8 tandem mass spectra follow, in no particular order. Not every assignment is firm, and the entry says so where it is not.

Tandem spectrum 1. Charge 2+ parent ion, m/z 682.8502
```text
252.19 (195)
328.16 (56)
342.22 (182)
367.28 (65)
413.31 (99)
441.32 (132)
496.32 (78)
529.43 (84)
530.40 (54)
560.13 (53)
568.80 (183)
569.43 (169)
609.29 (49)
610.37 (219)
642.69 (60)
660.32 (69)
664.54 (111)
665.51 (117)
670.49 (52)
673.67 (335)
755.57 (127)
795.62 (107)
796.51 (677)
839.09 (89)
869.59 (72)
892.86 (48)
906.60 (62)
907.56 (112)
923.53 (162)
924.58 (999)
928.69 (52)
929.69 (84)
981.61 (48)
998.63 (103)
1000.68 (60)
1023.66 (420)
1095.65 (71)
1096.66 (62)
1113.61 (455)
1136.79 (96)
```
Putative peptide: IDIVQWNEDPK(+8.01)
Probability: 99%
Other contenders: none found
Chemical formula: C55[13C]6H93N13[15N]2O20
Matched intensity: 78%
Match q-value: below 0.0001
Species: Staphylococcus aureus
Precursor neutral mass: 1363.686 Da
Peak annotations: 252.19 y2 | 367.28 y3 | 496.32 y4 | 610.37 y5 | 796.51 y6 | 924.58 y7 | 1023.66 y8 | 1136.79 y9 | 568.80 y9++ | 342.22 b3 | 441.32 b4 | 569.43 b5 | 755.57 b6 | 869.59 b7 | 998.63 b8 | 1113.61 b9 | 906.60 y7-H2O | 907.56 y7-NH3 | 981.61 b8-NH3 | 1095.65 b9-H2O | 413.31 a4 | 673.67 precursor-H2O++

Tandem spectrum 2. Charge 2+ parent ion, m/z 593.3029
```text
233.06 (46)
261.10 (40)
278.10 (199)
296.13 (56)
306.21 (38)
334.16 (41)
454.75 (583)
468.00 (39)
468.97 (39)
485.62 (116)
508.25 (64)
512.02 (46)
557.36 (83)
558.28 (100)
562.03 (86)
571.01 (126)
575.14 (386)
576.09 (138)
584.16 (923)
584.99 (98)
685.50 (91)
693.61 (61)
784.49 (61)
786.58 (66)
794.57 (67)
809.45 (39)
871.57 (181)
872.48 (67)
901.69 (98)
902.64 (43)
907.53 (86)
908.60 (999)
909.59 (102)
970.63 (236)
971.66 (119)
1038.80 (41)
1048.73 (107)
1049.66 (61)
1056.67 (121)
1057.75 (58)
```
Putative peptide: YNPNIVDGTGK(+8.01)
Probability: 70%
Other contenders: none found
Precursor neutral mass: 1184.591 Da
Peak annotations: 908.60 y9 | 454.75 y9++ | 512.02 y10++ | 278.10 b2 | 296.13 y3-NH3 | 794.57 y8-NH3 | 261.10 b2-NH3 | 909.59 y9 isotope

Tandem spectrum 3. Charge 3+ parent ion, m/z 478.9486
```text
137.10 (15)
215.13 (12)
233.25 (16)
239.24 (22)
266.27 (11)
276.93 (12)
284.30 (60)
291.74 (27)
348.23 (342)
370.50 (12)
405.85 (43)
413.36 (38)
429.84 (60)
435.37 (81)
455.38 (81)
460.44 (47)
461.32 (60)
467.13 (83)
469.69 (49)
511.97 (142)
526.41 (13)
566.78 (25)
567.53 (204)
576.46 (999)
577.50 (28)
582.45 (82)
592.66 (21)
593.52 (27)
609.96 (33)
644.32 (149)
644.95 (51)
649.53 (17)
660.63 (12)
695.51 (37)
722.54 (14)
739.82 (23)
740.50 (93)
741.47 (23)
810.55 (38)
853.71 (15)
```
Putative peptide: FK(+8.01)ELVDLFNK(+8.01)R(+10.01)
Probability: 99%
Other contenders: none found
Chemical formula: C48[13C]18H105N9[15N]8O17
Matched intensity: 79%
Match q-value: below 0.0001
Species: Staphylococcus aureus
Precursor neutral mass: 1433.824 Da
Peak annotations: 435.37 y3 | 582.45 y4 | 291.74 y4++ | 695.51 y5 | 348.23 y5++ | 810.55 y6 | 405.85 y6++ | 455.38 y7++ | 511.97 y8++ | 576.46 y9++ | 644.32 y10++ | 284.30 b2 | 413.36 b3 | 526.41 b4 | 740.50 b6 | 567.53 y9-H2O++ | 741.47 b6 isotope

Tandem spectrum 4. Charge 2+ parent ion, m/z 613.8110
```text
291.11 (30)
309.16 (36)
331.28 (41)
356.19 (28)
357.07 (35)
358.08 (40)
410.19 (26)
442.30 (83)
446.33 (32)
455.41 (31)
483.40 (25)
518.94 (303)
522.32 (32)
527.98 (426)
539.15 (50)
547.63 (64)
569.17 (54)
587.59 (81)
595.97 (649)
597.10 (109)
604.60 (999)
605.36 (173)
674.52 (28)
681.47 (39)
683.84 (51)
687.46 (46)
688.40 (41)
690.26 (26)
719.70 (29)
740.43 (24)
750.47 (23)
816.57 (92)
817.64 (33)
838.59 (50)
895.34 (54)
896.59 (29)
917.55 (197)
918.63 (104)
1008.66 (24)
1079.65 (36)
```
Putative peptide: NGHTEAAVDLAK with an M+1 precursor
Probability: 99%
Other contenders: none found
Chemical formula: C51H84N16O19
Matched intensity: 61%
Species: Staphylococcus aureus
Precursor neutral mass: 1225.607 Da (M+1 peak)
Peak annotations: 331.28 y3 | 446.33 y4 | 687.46 y7 | 816.57 y8 | 917.55 y9 | 527.98 y10++ | 309.16 b3 | 410.19 b4 | 539.15 b5 | 681.47 b7 | 895.34 b9 | 1008.66 b10 | 1079.65 b11 | 518.94 y10-H2O++ | 291.11 b3-H2O | 522.32 b5-NH3 | 604.60 precursor-H2O++ | 817.64 y8 isotope | 918.63 y9 isotope

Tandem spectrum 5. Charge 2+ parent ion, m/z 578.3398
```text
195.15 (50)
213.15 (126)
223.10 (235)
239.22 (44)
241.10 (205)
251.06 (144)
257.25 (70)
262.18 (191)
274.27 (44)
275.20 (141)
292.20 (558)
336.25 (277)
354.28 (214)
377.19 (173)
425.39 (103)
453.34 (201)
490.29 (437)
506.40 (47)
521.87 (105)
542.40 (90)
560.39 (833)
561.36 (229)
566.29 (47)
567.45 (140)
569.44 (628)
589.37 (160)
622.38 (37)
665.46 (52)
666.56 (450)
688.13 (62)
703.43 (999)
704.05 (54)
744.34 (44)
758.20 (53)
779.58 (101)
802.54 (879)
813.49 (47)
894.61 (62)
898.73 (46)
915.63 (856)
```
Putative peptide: (+26.02)-LTIVNVIDSR
Probability: 70%
Other contenders: none found
Precursor neutral mass: 1154.665 Da
Peak annotations: 262.18 y2 | 377.19 y3 | 490.29 y4 | 589.37 y5 | 703.43 y6 | 802.54 y7 | 915.63 y8 | 241.10 b2 | 354.28 b3 | 453.34 b4 | 567.45 b5 | 666.56 b6 | 779.58 b7 | 894.61 b8 | 223.10 b2-H2O | 336.25 b3-H2O | 213.15 a2 | 425.39 a4 | 569.44 precursor-H2O++

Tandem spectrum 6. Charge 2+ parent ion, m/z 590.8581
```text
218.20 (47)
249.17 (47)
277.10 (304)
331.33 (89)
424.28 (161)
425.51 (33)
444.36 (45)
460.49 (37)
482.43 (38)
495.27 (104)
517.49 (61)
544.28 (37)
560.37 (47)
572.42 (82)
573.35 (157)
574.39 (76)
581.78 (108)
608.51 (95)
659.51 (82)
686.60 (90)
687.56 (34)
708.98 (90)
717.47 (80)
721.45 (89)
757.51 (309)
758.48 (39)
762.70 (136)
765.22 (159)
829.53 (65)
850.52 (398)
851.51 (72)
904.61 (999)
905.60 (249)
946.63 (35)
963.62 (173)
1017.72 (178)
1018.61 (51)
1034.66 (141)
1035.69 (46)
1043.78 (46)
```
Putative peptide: (+26.02)-HLFALLELAK
Probability: 85%
Other contenders: none found
Matched intensity: 81%
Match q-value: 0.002
Species: Staphylococcus aureus
Precursor neutral mass: 1179.702 Da
Peak annotations: 218.20 y2 | 331.33 y3 | 460.49 y4 | 573.35 y5 | 686.60 y6 | 757.51 y7 | 904.61 y8 | 1017.72 y9 | 277.10 b2 | 424.28 b3 | 495.27 b4 | 608.51 b5 | 721.45 b6 | 850.52 b7 | 963.62 b8 | 482.43 b8++ | 1034.66 b9 | 946.63 b8-NH3 | 249.17 a2 | 581.78 precursor-H2O++ | 574.39 y5 isotope | 687.56 y6 isotope | 758.48 y7 isotope | 851.51 b7 isotope | 905.60 y8 isotope | 1018.61 y9 isotope | 1035.69 b9 isotope

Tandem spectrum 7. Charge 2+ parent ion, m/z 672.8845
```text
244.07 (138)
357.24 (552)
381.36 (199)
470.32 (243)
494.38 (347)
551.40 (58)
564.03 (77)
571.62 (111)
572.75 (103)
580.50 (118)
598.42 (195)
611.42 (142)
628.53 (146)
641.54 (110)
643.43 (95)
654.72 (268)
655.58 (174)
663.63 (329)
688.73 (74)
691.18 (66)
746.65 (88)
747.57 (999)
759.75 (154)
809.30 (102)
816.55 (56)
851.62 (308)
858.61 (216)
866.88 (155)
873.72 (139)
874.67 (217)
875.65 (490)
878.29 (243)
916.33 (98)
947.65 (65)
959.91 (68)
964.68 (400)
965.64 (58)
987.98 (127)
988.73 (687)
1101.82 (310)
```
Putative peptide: NEIIQPGVLPEK(+8.01)
Probability: 99%
Other contenders: none found
Chemical formula: C54[13C]6H101N13[15N]2O19
Matched intensity: 67%
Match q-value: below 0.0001
Species: Staphylococcus aureus
Precursor neutral mass: 1343.754 Da
Peak annotations: 381.36 y3 | 494.38 y4 | 747.57 y7 | 875.65 y8 | 988.73 y9 | 1101.82 y10 | 551.40 y10++ | 244.07 b2 | 357.24 b3 | 470.32 b4 | 598.42 b5 | 851.62 b8 | 964.68 b9 | 858.61 y8-NH3 | 580.50 b5-H2O | 947.65 b9-NH3 | 663.63 precursor-H2O++ | 965.64 b9 isotope

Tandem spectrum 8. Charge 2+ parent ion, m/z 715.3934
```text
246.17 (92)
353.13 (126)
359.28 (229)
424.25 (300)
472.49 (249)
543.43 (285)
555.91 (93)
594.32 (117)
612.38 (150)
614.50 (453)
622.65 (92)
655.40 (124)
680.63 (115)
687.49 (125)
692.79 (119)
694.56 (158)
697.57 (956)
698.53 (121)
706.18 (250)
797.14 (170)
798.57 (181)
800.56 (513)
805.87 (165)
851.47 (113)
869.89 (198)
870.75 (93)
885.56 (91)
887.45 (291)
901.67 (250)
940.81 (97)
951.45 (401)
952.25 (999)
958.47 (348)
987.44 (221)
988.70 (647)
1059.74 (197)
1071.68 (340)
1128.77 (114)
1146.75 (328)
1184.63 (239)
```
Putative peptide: (+26.02)-TGVSASTWAAIIAR
Probability: 75%
Other contenders: none found
Precursor neutral mass: 1428.772 Da
Peak annotations: 246.17 y2 | 359.28 y3 | 472.49 y4 | 543.43 y5 | 614.50 y6 | 800.56 y7 | 901.67 y8 | 988.70 y9 | 1059.74 y10 | 1146.75 y11 | 887.45 b9 | 958.47 b10 | 1071.68 b11 | 1184.63 b12 | 1128.77 y11-H2O | 424.25 b5-H2O | 612.38 b7-H2O | 798.57 b8-H2O

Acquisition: Source species: Staphylococcus aureus subsp. aureus str. Newman. Digested with trypsin. Low-resolution MS/MS; allow 0.5 m/z on fragment masses.